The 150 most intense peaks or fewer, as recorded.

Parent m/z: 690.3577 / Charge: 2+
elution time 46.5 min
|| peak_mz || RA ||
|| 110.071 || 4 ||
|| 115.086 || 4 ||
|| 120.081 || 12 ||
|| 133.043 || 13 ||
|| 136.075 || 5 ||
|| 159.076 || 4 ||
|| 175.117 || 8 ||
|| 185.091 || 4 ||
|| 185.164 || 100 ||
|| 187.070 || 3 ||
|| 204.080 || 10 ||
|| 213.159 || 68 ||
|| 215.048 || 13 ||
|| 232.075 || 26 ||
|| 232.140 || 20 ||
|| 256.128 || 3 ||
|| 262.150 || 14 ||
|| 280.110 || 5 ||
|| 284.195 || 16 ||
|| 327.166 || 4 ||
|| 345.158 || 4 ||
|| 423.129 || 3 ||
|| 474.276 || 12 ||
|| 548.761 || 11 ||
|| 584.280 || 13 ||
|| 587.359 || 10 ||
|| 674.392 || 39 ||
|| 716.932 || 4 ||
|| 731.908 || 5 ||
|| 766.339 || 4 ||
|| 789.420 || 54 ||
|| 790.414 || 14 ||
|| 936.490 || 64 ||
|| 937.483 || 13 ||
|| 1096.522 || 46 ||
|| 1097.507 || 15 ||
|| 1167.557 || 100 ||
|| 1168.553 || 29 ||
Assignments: 175.117 -> y(1) +R, 232.140 -> y(2) +G, 474.276 -> y(3) +K[GG], 587.359 -> y(4) +L, 674.392 -> y(5) +S, 789.420 -> y(6) +D, 936.490 -> y(7) +F, 1096.522 -> y(8) +C[Carbamidomethyl], 548.761 -> y(8)++, 1167.557 -> y(9) +A, 584.280 -> y(9)++, 213.159 -> b(2) +VI, 284.195 -> b(3) +A, 185.164 -> a(2), 204.080 -> int AC[Carbamidomethyl]-CO, 232.075 -> int AC[Carbamidomethyl], 345.158 -> int IAC[Carbamidomethyl], 423.129 -> int C[Carbamidomethyl]FD, 120.081 -> imm F, 133.043 -> imm C(cam), 1168.553 -> y(9) 13C
Putative peptide: VIAC[Carbamidomethyl]FDSLK[GG]GR - 0.99
Precursor error: -1.4 ppm
Matched intensity: 85%
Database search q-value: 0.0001
Precursor neutral mass: 1378.701 Da
Stretches of unproven order: V1-I2

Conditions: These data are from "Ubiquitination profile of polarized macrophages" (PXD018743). Organism: Mus musculus. Recorded for this sample: material: macrophages; treatment: lipopolysaccharide; extract: K-ε-GG ubiquitin remnant peptide enrichment. The protein sample was treated with trypsin for digestion. Precursors were fragmented using HCD; instrument: Q Exactive.